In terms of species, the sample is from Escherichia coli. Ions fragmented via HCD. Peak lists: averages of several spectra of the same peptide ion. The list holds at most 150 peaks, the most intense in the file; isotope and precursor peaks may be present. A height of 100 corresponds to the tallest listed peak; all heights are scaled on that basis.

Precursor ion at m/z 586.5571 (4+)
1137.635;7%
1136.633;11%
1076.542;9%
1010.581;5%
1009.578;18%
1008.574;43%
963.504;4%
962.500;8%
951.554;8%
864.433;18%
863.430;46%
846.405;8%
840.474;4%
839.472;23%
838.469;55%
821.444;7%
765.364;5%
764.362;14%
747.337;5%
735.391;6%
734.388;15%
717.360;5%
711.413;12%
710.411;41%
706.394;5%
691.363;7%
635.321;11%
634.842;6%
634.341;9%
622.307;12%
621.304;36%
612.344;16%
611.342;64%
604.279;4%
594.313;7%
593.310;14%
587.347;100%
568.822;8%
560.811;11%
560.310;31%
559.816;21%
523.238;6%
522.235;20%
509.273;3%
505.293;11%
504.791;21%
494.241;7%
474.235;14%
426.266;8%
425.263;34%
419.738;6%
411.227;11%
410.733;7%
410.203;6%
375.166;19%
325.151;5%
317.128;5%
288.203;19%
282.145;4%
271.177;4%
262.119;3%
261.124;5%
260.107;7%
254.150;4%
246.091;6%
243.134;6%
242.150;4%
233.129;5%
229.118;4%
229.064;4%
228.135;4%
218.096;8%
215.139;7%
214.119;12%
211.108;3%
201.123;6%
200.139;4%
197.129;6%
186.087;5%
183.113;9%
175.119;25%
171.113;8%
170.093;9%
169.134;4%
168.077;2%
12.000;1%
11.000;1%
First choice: VPYNFLEVNMQGIQVWHLR
Confidence: 99%
Other contenders: none close
PTMs: none
Calculated mass: 2342.1994 Da
Explained intensity: 83%
Organism: Escherichia coli
Annotated peaks: 175.12 y(1) | 288.20 y(2) | 425.26 y(3) | 611.34 y(4) | 710.41 y(5) | 838.47 y(6) | 419.74 y(6)++ | 951.55 y(7) | 1008.57 y(8) | 504.79 y(8)++ | 1136.63 y(9) | 568.82 y(9)++ | 634.34 y(10)++ | 691.36 y(11)++ | 197.13 b(2) | 474.24 b(4) | 621.30 b(5) | 734.39 b(6) | 863.43 b(7) | 962.50 b(8) | 1076.54 b(9) | 271.18 y(2)-NH3 | 821.44 y(6)-NH3 | 411.23 y(6)-NH3++ | 560.31 y(9)-NH3++ | 604.28 b(5)-NH3 | 717.36 b(6)-NH3 | 846.41 b(7)-NH3 | 169.13 a(2) | 593.31 a(5) | 706.39 a(6) | 171.11 internal GI | 186.09 internal QG | 200.14 internal QV-CO | 201.12 internal EV-CO | 211.11 internal EV-H2O | 214.12 internal VN | 215.14 internal LE-CO | 218.10 internal NM-CO | 228.14 internal QV | 229.12 internal EV | 233.13 internal PY-CO | 242.15 internal IQ | 243.13 internal LE | 246.09 internal NM | 260.11 internal MQ | 261.12 internal PY | 262.12 internal NF | 317.13 internal MQG | 375.17 internal PYN | 522.24 internal PYNF | 635.32 internal PYNFL | 764.36 internal PYNFLE | 426.27 y(3) 13C | 505.29 y(8)++ 13C | 523.24 internal PYNF 13C | 560.81 y(9)-NH3++ 13C | 594.31 a(5) 13C | 612.34 y(4) 13C | 622.31 b(5) 13C | 634.84 y(10)++ 13C | 711.41 y(5) 13C | 735.39 b(6) 13C | 765.36 internal PYNFLE 13C | 839.47 y(6) 13C | 840.47 y(6) 13C2 | 864.43 b(7) 13C | 963.50 b(8) 13C | 1009.58 y(8) 13C | 1010.58 y(8) 13C2 | 1137.64 y(9) 13C